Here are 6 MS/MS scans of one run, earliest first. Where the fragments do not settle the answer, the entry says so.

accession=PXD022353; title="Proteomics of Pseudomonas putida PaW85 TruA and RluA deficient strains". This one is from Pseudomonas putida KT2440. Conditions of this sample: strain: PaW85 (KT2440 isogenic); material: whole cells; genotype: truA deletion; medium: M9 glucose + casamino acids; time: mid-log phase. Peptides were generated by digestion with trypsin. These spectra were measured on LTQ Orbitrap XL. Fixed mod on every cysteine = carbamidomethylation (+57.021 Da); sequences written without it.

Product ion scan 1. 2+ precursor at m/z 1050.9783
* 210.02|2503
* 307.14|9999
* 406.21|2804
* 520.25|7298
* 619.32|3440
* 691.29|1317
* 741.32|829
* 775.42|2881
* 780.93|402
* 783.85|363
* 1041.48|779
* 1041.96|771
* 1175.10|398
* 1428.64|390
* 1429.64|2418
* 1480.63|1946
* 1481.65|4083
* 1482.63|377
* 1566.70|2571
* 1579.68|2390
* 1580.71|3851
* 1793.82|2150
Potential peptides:
1. SPTFTHGSCYWGVVNVCK as its M+2 isotope: 90%
Modified residues: only the fixed ones; Chemical formula: C93H135N25O27S2; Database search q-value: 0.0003; Measured neutral mass: 2099.942 Da (M+2 peak); Residues whose order the peaks leave open: S1-H6, G7-W11, C17-K18
Assigned peaks:
  307.14 y2
  406.21 y3
  520.25 y4
  619.32 y5
  691.29 b12^2+
  775.42 y7
  1041.48 parent-17^2+
  1428.64 y12
  1429.64 y12 iso1
  1480.63 b13
  1579.68 b14

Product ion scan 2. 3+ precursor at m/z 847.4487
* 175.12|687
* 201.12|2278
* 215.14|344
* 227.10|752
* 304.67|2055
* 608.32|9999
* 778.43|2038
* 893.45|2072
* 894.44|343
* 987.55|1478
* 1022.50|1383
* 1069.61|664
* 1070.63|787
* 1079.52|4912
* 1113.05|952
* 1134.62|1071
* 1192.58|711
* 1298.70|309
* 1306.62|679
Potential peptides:
1. SILTVDKMVFVNLGEDGLPAAHGR as its M+1 isotope: 90%
Modified residues: none; Chemical formula: C112H183N31O34S; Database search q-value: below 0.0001; Measured neutral mass: 2539.324 Da (M+1 peak); Residues whose order the peaks leave open: S1-I2, L3-V9, V11-L13, G17-L18, P19-G23
Assigned peaks:
  175.12 y1
  201.12 b2
  215.14 internal LT
  304.67 y6^2+
  608.32 y6
  778.43 y8
  893.45 y9
  987.55 b9
  1022.50 y10
  1079.52 y11
  1134.62 b10

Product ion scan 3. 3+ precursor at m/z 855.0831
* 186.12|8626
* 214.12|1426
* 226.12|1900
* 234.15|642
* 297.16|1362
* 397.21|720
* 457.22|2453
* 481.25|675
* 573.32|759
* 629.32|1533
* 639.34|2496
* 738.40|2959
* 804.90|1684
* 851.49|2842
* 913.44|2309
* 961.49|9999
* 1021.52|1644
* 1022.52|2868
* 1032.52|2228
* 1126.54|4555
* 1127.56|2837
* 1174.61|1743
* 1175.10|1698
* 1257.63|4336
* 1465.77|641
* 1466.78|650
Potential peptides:
1. TTSEAWVLDAETPQAPFTCLAPR as its M+2 isotope: 60%
Measured neutral mass: 2562.227 Da (M+2 peak)
Assigned peaks:
  297.16 internal PQA
  481.25 y8^2+
  629.32 y11^2+
  961.49 y8
  1032.52 y9
  1127.56 y20-18^2+
  1257.63 y11

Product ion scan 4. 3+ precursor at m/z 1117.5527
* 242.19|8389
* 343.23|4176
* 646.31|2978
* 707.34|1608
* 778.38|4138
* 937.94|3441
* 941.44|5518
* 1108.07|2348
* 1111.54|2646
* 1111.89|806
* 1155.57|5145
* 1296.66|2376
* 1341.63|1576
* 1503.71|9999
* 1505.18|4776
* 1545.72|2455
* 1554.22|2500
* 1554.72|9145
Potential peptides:
1. IKTPESVDLSVTHELDDQWTLYAGSTWTR as its M+2 isotope: 60%
Measured neutral mass: 3349.636 Da (M+2 peak)
Assigned peaks:
  242.19 b2
  343.23 b3
  707.34 y6
  778.38 y7
  941.44 y8
  1155.57 y10
  1341.63 b24-17^2+
  1503.71 y26^2+
  1545.72 y27-17^2+
  1554.22 y27^2+
  1554.72 y27^2+ iso1

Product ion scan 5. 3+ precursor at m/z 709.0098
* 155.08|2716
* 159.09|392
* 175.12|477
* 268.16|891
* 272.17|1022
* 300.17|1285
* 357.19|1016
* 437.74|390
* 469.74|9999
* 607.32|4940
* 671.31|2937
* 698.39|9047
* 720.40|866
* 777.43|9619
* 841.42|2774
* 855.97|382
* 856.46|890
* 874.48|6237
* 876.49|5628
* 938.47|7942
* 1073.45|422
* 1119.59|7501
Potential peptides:
1. YDLNFAEYGIPGLTFM(+15.99)TR as its M+1 isotope: 90%
Modified residues: oxidation on M16; Chemical formula: C98H142N22O29S; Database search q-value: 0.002; Measured neutral mass: 2124.008 Da (M+1 peak); Residues whose order the peaks leave open: Y1-G9, G12-L13, T14-T17
Assigned peaks:
  175.12 y1
  268.16 internal GIP
  469.74 y8^2+
  607.32 y5-64
  671.31 y5
  720.40 y6-64
  777.43 y7-64
  841.42 y7
  874.48 y8-64
  938.47 y8
  1073.45 b9

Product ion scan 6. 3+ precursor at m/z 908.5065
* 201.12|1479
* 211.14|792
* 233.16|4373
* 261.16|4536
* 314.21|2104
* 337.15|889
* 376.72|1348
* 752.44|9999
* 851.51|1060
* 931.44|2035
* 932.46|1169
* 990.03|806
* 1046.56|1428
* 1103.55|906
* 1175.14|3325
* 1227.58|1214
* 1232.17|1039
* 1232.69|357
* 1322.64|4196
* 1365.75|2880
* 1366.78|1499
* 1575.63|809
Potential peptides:
1. IFISGLLDITDNLKDGGVVPPANVVR as its M+1 isotope: 60%
Measured neutral mass: 2722.498 Da (M+1 peak)
Assigned peaks:
  201.12 internal IS
  233.16 a2
  261.16 b2
  376.72 y7^2+
  752.44 y7
  851.51 y8
  990.03 y19^2+
  1175.14 y23^2+